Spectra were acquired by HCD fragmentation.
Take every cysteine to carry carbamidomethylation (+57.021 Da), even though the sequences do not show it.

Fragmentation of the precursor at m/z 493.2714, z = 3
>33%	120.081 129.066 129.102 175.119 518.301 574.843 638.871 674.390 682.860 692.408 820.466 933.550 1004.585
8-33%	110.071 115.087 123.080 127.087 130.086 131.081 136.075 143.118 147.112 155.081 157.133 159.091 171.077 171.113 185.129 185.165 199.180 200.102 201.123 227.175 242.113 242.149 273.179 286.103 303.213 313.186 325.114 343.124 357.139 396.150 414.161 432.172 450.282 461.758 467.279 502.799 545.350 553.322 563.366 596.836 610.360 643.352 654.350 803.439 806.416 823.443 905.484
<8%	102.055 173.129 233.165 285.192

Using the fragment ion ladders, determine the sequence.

Converting the precursor at m/z 493.2714 (3+) to neutral mass gives 1476.792 Da.

y series, C-terminal end first, starting from the mass of water plus a proton (19.018):
y1 175.119: +156.101 = R
y2 303.213: +128.094 = K
y3 450.282: +147.069 = F
y4 563.366: +113.084 = L/I
y5 692.408: +129.042 = E
y6 820.466: +128.058 = Q
y7 933.550: +113.084 = L/I
y8 1004.585: +71.035 = A
Between the last y ion and the whole peptide (MH+): 473.21 = a gap that this step does not resolve

From these steps alone: {473.21}ALQELFKR. L is written for L/I.

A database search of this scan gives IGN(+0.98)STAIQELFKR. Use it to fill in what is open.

- IGN(+0.98)ST: calculated 473.212, observed 473.21
The whole peptide comes to 1476.794 Da, against 1476.792 measured.

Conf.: almost certain
Fragment annotation:
| m/z | ion |
|---|---|
| 102.055 | E immonium |
| 120.081 | F immonium |
| 143.118 | a2 |
| 157.133 | internal-AI-CO |
| 171.113 | b2 |
| 175.119 | y1 |
| 185.129 | internal-AI |
| 242.149 | internal-IQ |
| 303.213 | y2 |
| 313.186 | internal-AIQ |
| 450.282 | y3 |
| 467.279 | y7^2+ |
| 502.799 | y8^2+ |
| 553.322 | y9^2+ |
| 563.366 | y4 |
| 596.836 | y10^2+ |
| 654.350 | y11^2+ |
| 682.860 | y12^2+ |
| 692.408 | y5 |
| 803.439 | y6-NH3 |
| 820.466 | y6 |
| 933.550 | y7 |
| 1004.585 | y8 |